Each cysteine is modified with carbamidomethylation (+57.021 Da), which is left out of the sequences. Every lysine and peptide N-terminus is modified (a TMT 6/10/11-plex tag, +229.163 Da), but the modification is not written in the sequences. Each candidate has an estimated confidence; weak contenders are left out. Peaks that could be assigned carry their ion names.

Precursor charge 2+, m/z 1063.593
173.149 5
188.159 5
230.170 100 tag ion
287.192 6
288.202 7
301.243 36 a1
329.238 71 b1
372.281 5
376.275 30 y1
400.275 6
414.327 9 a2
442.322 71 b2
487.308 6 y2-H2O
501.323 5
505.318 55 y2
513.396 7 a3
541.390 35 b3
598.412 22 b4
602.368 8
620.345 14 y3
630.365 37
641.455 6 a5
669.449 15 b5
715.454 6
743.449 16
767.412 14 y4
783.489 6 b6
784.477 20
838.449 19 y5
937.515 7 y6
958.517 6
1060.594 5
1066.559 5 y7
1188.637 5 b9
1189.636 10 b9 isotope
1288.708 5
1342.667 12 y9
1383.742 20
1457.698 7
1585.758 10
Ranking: {"VLVGANFEEVAFDEK at M+1": "90%"}
Modifications: only the fixed ones
Cleavages seen: 13 of 14

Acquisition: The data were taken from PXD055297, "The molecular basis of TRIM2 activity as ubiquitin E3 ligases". The study's record names Homo sapiens and Mus musculus. Experimental condition: method: TMT isobaric labelling, high pH reversed-phase fractionation, nanoLC-MS/MS DDA; fraction: fraction 11. The protease used was trypsin. The fragments were produced by HCD.